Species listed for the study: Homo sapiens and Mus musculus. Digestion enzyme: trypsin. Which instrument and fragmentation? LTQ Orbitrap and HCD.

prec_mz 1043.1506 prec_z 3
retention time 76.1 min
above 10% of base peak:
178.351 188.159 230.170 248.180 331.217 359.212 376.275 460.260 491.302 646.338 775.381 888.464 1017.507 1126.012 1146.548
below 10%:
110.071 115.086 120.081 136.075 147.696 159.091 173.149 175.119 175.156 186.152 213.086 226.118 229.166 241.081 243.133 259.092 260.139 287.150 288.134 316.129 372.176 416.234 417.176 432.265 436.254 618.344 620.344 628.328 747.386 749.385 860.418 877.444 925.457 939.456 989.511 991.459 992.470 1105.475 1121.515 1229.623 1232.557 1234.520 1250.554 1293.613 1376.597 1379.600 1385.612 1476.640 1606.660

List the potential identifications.
#1 [TMT6plex]-ETWELEEFREGIEEEDQEEDK[TMT6plex]: 90%

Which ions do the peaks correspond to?
230.17 [whole tag]; 376.28 [y1]; 775.38 [b4]; 359.21 [b1]; 460.26 [b2]; 331.22 [a1]; 1017.51 [b6]; 1146.55 [b7]; 888.46 [b5]; 646.34 [b3]; 1126.01 [b16^2]; 491.30 [y2]; 877.44 [y5]; 620.34 [y3]; 618.34 [a3]; 747.39 [a4]; 120.08 [Imm-F]; 432.27 [a2]; 860.42 [y5-NH3]; 259.09 [EE internal]; 241.08 [EE-H2O internal]; 992.47 [y6]; 749.39 [y4]; 991.46 [y14^2]; 243.13 [EL internal]; 288.13 [TW internal]; 1121.52 [y7]; 159.09 [Imm-W]; 939.46 [b13^2]; 1250.55 [y8]; 1293.61 [b8]; 1379.60 [y9]; 989.51 [a6]; 1376.60 [b20^2]; 417.18 [TWE internal]; 316.13 [WE internal]; 372.18 [ELE internal]; 260.14 [TW-CO internal]; 628.33 [b3-H2O]